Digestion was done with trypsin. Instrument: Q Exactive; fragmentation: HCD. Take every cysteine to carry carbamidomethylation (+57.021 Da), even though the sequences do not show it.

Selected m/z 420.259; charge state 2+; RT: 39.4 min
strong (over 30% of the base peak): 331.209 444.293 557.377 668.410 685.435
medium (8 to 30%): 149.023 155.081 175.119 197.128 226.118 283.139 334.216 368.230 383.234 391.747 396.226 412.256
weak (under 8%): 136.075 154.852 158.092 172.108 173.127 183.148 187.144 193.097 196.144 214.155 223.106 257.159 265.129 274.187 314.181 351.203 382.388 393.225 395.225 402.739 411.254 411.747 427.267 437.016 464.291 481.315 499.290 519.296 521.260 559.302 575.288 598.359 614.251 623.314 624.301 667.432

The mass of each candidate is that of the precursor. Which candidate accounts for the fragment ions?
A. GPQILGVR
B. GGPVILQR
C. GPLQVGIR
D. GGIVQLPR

A
Matches (b and y ions) = 10 for A, 2 for B, 6 for C and 3 for D.

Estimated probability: 0.99
Matched peaks:
mz,ion
155.081,b2
158.092,y1-NH3
175.119,y1
226.118,int. PQ
257.159,y2-NH3
265.129,b3-H2O
274.187,y2
283.139,b3
314.181,y3-NH3
331.209,y3
368.230,a4
383.234,y7-NH3++
391.747,y7++
396.226,b4
411.254,prec-H2O++
411.747,prec-NH3++
412.256,int. QILG
427.267,y4-NH3
444.293,y4
557.377,y5
668.410,y6-NH3
685.435,y6